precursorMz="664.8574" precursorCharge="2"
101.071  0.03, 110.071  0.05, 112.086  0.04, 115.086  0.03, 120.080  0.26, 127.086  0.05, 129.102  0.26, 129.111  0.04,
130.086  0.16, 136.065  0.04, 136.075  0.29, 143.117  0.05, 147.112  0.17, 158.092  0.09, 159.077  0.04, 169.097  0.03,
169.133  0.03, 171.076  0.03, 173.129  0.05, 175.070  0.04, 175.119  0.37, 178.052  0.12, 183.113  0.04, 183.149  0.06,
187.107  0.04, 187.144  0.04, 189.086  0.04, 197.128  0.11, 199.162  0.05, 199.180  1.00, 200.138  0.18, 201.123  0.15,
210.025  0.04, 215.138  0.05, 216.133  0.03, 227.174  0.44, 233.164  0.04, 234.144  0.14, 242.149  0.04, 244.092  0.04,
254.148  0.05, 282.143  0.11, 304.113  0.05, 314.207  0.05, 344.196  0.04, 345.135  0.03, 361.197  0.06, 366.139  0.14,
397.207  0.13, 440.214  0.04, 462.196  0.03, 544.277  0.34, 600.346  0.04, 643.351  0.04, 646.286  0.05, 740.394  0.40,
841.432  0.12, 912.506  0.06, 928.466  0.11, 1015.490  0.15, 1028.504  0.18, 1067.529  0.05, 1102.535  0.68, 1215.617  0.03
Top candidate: ILSSSTPVFYSK
How sure: confident, 99%
Modified residues: none
Elemental formula: C62H97N13O19
Intensity explained: 66%
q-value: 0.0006
From protein: Uncharacterized protein (DDB_G0295475, B0G183)
Position in protein: 68-79
Species: Dictyostelium discoideum
Measured neutral mass: 1327.700 Da
Stretches of unproven order: P7-V8
Fragment matches: 147.112 y1 | 234.144 y2 | 397.207 y3 | 544.277 y4 | 740.394 y6 | 841.432 y7 | 928.466 y8 | 1102.535 y10 | 1215.617 y11 | 227.174 b2 | 314.207 b3 | 129.102 y1-H2O | 130.086 y1-NH3 | 216.133 y2-H2O | 199.180 a2 | 169.133 int. PV-CO | 171.076 int. ST-H2O | 173.129 int. LS-CO | 175.070 int. SS | 183.113 int. LS-H2O | 189.086 int. ST | 197.128 int. PV | 201.123 int. LS | 344.196 int. PVF | 120.080 Imm-F | 136.075 Imm-Y

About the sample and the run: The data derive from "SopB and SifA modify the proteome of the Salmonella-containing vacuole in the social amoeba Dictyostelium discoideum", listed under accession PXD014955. The study covers Dictyostelium discoideum and Salmonella enterica subsp. enterica serovar Typhimurium str. 14028S. The enzyme used for digestion was trypsin. The instrument was Q Exactive, and the fragmentation method was HCD.